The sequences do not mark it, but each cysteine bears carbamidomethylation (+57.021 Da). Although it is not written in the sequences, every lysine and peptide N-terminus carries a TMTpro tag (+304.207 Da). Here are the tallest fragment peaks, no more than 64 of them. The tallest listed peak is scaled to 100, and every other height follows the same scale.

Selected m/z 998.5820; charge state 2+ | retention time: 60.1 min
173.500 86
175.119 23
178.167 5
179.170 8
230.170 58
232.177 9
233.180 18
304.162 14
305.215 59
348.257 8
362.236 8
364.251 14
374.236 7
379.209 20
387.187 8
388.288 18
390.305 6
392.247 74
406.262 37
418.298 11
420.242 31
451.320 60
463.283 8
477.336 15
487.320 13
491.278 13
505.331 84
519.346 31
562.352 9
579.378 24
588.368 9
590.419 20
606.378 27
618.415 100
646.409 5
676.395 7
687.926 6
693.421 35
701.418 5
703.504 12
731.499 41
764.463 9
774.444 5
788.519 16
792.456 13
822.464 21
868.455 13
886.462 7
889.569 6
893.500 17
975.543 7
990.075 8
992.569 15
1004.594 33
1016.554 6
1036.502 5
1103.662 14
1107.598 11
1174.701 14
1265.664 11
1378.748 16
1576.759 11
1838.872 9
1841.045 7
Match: SLLLGTDVAENQK, very high, 99%
Modifications: only the fixed ones
Elemental formula: C75[13C]14H152N18[15N]4O28
Calculated monoisotopic mass: 1995.1498 Da
Backbone bonds with an ion: 12 of 12
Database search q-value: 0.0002
Precursor neutral mass: 1995.149 Da
Residues whose order the peaks leave open: none
Interpreted peaks:
618.415	b3
505.331	b2
392.247	b1
451.320	y1
305.215	tag ion
731.499	b4
693.421	y3
1004.594	b7
579.378	y2
822.464	y4
590.419	a3
893.500	y5
788.519	b5
1378.748	y10
477.336	a2
992.569	y6
364.251	a1
1103.662	b8
1174.701	b9
487.320	b2-18
703.504	a4
1107.598	y7
1265.664	y9
562.352	y2-17
387.187	internal-LGTD
990.075	precursor-17^2+
676.395	y3-17
975.543	y6-17
889.569	b6

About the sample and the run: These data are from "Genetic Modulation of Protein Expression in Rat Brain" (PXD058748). The specimen is from Rattus norvegicus. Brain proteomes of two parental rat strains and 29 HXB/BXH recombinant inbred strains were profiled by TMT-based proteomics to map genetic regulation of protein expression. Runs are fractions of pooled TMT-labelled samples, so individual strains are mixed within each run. Recorded for this sample: material: whole brain. The protease here was trypsin. Spectra from Orbitrap Fusion, fragmentation method HCD.